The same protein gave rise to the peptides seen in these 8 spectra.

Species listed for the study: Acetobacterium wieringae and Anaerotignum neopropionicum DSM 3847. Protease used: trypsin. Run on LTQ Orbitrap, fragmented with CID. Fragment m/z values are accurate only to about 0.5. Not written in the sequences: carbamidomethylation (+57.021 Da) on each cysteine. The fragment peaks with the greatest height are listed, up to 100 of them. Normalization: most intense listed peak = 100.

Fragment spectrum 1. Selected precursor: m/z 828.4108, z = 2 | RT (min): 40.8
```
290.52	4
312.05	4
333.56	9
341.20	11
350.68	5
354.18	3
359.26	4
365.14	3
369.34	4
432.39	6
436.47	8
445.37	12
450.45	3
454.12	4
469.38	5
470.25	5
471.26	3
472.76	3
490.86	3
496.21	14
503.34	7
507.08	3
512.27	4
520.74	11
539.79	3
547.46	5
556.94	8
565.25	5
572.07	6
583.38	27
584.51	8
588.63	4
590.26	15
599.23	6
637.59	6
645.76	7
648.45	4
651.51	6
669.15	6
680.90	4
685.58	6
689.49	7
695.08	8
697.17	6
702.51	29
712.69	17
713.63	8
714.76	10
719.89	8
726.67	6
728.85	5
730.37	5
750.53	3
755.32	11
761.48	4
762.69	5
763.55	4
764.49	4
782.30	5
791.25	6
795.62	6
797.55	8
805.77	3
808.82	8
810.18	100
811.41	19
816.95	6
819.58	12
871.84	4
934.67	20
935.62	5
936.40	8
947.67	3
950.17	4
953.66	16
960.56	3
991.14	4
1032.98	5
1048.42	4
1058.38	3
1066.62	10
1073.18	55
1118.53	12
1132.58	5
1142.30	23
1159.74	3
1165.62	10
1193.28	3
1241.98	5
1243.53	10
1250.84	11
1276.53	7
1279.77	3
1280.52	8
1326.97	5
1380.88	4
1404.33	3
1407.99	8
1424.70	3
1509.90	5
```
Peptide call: DDLFVIQLESTM(+15.99)TK
Posterior probability: 99%
Peak assignments:
  496.21 y4
  565.25 y5-H2O
  583.38 y5
  584.51 y5+i
  590.26 b5
  819.58 precursor-H2O^2
  953.66 y8
  1066.62 y9
  1165.62 y10
  1243.53 b11-H2O
  1509.90 b13

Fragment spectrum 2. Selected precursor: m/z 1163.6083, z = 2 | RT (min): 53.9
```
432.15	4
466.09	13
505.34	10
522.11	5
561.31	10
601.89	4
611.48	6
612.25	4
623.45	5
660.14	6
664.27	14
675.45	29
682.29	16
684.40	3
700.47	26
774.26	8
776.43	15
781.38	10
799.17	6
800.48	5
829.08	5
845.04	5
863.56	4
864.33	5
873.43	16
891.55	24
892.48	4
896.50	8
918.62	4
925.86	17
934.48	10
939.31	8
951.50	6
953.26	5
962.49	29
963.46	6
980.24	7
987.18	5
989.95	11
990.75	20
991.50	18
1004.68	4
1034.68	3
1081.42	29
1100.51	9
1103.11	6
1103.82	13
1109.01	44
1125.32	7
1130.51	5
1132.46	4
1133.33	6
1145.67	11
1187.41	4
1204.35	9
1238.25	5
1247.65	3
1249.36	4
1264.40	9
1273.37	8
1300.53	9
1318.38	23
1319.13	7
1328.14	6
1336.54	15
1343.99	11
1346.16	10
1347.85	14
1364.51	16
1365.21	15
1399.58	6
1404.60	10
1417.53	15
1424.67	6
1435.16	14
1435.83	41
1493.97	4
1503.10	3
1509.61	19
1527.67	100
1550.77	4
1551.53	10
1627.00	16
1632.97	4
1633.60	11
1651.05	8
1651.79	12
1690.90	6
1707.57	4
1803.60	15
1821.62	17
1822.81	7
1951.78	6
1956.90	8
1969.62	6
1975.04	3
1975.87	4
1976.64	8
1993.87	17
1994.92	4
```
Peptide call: AVSVDDLVYCTIVDTGITASVK
Posterior probability: 90%
Peak assignments:
  505.34 y5
  675.45 y7
  682.29 b7-H2O
  700.47 b7
  776.43 y8
  781.38 b8-H2O
  873.43 y9-H2O
  891.55 y9
  892.48 y9+i
  934.48 a9
  962.49 b9
  963.46 b9+i
  990.75 y10
  1103.82 y11
  1336.54 b12
  1364.51 y13
  1435.83 b13
  1527.67 y14
  1550.77 b14
  1627.00 y15
  1651.79 b15
  1690.90 b16-H2O
  1993.87 b19
  1994.92 b19+i

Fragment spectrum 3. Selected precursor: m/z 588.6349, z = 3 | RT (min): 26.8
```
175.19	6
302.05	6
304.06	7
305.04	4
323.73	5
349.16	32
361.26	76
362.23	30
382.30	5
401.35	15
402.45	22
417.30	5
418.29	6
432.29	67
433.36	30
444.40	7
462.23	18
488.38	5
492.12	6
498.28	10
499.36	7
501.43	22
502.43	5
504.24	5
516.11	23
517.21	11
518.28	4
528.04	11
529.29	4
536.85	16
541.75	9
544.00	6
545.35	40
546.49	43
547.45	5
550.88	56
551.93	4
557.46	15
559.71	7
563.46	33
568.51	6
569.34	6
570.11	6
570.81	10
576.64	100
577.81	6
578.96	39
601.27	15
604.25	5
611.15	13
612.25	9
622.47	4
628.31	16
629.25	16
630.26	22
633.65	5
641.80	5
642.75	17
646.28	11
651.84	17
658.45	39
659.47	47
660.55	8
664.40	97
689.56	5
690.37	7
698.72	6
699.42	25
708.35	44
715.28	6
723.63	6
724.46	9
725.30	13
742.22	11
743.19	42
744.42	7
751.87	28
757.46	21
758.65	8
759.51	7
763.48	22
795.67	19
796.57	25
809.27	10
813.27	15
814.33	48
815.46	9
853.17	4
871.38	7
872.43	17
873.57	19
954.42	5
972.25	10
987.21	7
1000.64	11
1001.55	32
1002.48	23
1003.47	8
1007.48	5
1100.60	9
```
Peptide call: KTVDIAEDEVTTLSDK
Posterior probability: 99%
Peak assignments:
  349.16 y3
  382.30 y7^2
  462.23 y4
  501.43 b9^2
  504.24 y9^2
  550.88 b10^2
  557.46 b5
  563.46 y5
  601.27 b11^2
  604.25 y11^2
  628.31 b6
  651.84 b12^2 or y12-H2O^2
  664.40 y6
  699.42 b13-H2O^2
  708.35 b13^2
  751.87 b14^2
  757.46 b7
  758.65 b7+i
  763.48 y7
  872.43 b8
  1001.55 b9
  1002.48 b9+i
  1007.48 y9
  1100.60 b10

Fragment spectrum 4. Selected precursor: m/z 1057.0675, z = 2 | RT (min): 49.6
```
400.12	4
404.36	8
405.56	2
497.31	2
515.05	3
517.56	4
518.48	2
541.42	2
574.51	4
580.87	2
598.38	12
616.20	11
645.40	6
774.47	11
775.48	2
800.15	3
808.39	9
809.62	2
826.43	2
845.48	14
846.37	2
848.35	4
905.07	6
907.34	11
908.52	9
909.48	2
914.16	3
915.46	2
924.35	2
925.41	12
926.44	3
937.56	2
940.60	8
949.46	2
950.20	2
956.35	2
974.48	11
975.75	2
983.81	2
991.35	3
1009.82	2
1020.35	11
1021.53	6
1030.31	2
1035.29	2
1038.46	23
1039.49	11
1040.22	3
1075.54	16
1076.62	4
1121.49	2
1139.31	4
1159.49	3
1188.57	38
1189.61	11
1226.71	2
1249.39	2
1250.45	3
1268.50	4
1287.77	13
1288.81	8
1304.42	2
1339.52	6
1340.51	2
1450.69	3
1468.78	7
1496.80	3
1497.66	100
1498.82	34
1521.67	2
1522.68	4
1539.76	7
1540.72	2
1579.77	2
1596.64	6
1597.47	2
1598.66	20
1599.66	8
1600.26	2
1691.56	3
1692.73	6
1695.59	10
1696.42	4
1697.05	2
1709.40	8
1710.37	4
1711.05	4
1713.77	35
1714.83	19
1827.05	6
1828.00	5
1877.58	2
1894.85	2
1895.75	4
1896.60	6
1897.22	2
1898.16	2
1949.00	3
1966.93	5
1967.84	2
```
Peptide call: NTAIDTPIVITEAEAGLWAK
Posterior probability: 99%
Peak assignments:
  400.12 b4
  404.36 y3
  405.56 y3+i
  497.31 b5-H2O
  515.05 b5
  574.51 y5
  598.38 b6-H2O
  616.20 b6
  645.40 y6
  774.47 y7
  775.48 y7+i
  800.15 y15^2
  808.39 b8-H2O
  845.48 y8
  846.37 y8+i
  907.34 b9-H2O
  914.16 y17^2
  925.41 b9
  926.44 b9+i
  940.60 y18-H2O^2
  949.46 y18^2
  974.48 y9
  1020.35 b10-H2O
  1038.46 b10
  1039.49 b10+i
  1075.54 y10
  1076.62 y10+i
  1121.49 b11-H2O
  1188.57 y11
  1189.61 y11+i
  1250.45 b12-H2O
  1268.50 b12
  1287.77 y12
  1288.81 y12+i
  1339.52 b13
  1340.51 b13+i
  1450.69 b14-H2O
  1468.78 b14
  1497.66 y14
  1498.82 y14+i
  1521.67 b15-H2O
  1522.68 b15-NH3
  1539.76 b15
  1540.72 b15+i
  1579.77 b16-NH3
  1596.64 b16
  1597.47 b16+i
  1598.66 y15
  1599.66 y15+i
  1692.73 b17-NH3
  1713.77 y16
  1714.83 y16+i
  1827.05 y17
  1828.00 y17+i
  1895.75 b18
  1896.60 b18+i
  1949.00 b19-H2O
  1966.93 b19
  1967.84 b19+i

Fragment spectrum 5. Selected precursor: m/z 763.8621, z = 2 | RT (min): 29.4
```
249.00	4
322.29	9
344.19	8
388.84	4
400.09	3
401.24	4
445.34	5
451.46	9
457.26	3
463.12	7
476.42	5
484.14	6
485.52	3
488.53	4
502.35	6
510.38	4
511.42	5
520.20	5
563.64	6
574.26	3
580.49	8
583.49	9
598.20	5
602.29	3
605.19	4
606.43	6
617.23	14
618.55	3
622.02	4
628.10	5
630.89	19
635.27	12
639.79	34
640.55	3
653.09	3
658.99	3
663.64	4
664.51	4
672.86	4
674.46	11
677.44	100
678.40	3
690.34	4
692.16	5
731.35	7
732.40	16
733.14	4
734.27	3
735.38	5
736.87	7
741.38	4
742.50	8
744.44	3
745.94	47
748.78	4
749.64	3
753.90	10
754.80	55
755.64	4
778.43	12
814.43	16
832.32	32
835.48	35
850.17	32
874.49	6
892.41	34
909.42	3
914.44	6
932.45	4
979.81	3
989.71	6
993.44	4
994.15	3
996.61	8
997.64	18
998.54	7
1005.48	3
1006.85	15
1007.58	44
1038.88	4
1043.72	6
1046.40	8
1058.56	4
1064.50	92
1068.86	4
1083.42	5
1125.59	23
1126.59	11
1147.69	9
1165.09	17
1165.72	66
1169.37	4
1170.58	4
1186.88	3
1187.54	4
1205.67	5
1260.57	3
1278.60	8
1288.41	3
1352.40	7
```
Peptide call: FTITGDGGTPEEFR
Posterior probability: 99%
Peak assignments:
  322.29 y2
  344.19 b3-H2O
  445.34 b4-H2O
  451.46 y3
  502.35 b5-H2O
  520.20 b5
  580.49 y4
  583.49 y11^2
  617.23 b6-H2O
  630.89 y12-H2O^2
  635.27 b6
  639.79 y12^2
  674.46 b7-H2O
  677.44 y5
  678.40 y5+i
  731.35 b8-H2O
  754.80 precursor-H2O^2
  778.43 y6
  832.32 b9-H2O
  835.48 y7
  850.17 b9
  874.49 y8-H2O
  892.41 y8
  1007.58 y9
  1046.40 y10-H2O
  1058.56 b11-H2O
  1064.50 y10
  1147.69 y11-H2O
  1165.72 y11
  1187.54 b12-H2O
  1205.67 b12
  1260.57 y12-H2O
  1278.60 y12

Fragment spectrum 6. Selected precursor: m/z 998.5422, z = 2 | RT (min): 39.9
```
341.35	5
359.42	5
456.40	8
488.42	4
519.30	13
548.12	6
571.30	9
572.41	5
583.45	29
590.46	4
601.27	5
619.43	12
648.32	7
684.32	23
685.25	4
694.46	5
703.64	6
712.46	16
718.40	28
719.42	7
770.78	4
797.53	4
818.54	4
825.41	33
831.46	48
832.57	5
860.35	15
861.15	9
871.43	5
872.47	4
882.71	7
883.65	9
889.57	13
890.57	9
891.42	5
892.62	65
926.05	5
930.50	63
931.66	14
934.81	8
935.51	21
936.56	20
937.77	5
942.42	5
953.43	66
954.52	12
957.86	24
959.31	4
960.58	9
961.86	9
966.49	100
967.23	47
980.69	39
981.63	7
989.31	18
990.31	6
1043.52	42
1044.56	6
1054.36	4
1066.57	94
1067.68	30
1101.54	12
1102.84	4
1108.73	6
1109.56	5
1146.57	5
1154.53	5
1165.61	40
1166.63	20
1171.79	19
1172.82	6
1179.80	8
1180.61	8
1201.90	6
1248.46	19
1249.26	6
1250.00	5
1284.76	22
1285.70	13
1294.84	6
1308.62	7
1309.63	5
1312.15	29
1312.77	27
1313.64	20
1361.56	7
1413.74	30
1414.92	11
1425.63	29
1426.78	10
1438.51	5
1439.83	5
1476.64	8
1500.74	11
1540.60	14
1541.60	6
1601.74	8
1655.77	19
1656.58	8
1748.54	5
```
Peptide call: LVKDDLFVIQLESTM(+15.99)TK
Posterior probability: 99%
Peak assignments:
  341.35 b3
  456.40 b4
  571.30 b5
  572.41 b5+i
  583.45 y10^2 or y5
  684.32 b6
  685.25 b6+i
  712.46 y6
  825.41 y7
  831.46 b7
  832.57 b7+i
  883.65 y15-H2O^2
  892.62 y15^2
  930.50 b8
  931.66 b8+i
  935.51 y8-H2O
  953.43 y8
  954.52 y8+i
  1043.52 b9
  1044.56 b9+i
  1066.57 y9
  1067.68 y9+i
  1165.61 y10
  1166.63 y10+i
  1171.79 b10
  1172.82 b10+i
  1284.76 b11
  1285.70 b11+i
  1312.77 y11
  1313.64 y11+i
  1413.74 b12
  1414.92 b12+i
  1425.63 y12
  1426.78 y12+i
  1500.74 b13
  1601.74 b14
  1655.77 y14
  1656.58 y14+i

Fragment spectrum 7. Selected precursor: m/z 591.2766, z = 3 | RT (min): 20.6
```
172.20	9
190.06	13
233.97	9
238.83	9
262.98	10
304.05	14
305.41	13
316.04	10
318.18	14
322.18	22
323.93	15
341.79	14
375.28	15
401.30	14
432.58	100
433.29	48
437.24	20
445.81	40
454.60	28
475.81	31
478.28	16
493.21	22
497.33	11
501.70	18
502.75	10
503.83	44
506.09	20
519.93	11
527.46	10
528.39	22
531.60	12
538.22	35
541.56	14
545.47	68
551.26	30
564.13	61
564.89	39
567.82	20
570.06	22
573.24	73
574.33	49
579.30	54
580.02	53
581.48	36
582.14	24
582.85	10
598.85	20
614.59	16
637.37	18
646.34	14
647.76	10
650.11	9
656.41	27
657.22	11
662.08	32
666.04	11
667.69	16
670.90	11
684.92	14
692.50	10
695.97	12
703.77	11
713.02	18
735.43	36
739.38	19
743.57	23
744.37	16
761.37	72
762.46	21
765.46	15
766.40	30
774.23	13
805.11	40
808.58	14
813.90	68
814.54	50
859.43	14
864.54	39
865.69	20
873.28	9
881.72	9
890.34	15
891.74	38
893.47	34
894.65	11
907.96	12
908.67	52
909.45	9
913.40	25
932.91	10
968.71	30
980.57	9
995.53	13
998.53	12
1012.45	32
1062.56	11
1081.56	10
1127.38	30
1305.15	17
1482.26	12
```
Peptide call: VKDGGDYEFDTINGNK
Posterior probability: 99%
Peak assignments:
  172.20 b3^2
  318.18 y3
  323.93 y6^2
  432.58 y4 or b8^2
  527.46 y5-H2O
  528.39 y5-NH3
  545.47 y5
  564.13 b10^2
  614.59 b11^2
  646.34 y6
  662.08 b12-H2O^2
  670.90 b12^2
  735.43 b7
  743.57 y7-H2O
  761.37 y7
  762.46 y7+i
  864.54 b8
  865.69 b8+i
  908.67 y8

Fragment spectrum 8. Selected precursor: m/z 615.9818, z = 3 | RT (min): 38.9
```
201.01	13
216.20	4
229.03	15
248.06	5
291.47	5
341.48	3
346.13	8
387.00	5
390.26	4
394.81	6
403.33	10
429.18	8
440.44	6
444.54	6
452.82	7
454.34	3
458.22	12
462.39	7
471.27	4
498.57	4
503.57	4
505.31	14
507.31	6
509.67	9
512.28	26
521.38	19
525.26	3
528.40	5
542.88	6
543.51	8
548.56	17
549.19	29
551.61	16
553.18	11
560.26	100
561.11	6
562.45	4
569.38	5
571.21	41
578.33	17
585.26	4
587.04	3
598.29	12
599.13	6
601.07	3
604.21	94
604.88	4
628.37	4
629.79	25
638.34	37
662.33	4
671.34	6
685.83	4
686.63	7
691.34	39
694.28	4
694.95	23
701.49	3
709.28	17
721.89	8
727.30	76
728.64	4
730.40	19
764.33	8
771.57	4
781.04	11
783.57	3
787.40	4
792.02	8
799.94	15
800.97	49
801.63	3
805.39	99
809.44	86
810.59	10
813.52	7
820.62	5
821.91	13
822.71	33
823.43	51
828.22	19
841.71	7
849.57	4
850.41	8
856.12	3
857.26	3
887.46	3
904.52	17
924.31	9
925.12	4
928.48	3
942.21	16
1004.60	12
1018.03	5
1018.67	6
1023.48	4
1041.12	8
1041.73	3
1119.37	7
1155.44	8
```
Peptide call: DLGTALGVTNVNWDAATK
Posterior probability: 99%
Peak assignments:
  201.01 a2
  229.03 b2
  248.06 y2
  346.13 y6^2
  387.00 b4
  390.26 y4
  403.33 y7^2
  458.22 b5
  505.31 y5
  509.67 y9^2
  512.28 b11-H2O^2
  521.38 b11^2
  553.18 b6-H2O
  560.26 y10^2
  571.21 b6
  578.33 b12^2
  628.37 b7
  638.34 y12^2
  691.34 y6
  694.95 y13^2
  709.28 b8-H2O
  727.30 b8
  730.40 y14^2
  781.04 y15^2
  799.94 b16^2
  805.39 y7
  809.44 y16^2
  828.22 b9
  904.52 y8
  924.31 b10-H2O
  925.12 b10-H2O+i
  942.21 b10
  1119.37 y10
  1155.44 b12

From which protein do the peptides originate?
Copper amine oxidase-like N-terminal domain-containing protein (CLNEO_01590, A0A136WHZ4, Anaerotignum neopropionicum).

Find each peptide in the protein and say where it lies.
FTITGDGGTPEEFR (151-164), LVKDDLFVIQLESTMTK (165-181), DDLFVIQLESTMTK (168-181), AVSVDDLVYCTIVDTGITASVK (196-217), KTVDIAEDEVTTLSDK (218-233), VKDGGDYEFDTINGNK (263-278), NTAIDTPIVITEAEAGLWAK (521-540), DLGTALGVTNVNWDAATK (780-797).

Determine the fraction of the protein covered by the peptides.
They cover 15% of the protein, 123 of its 802 residues.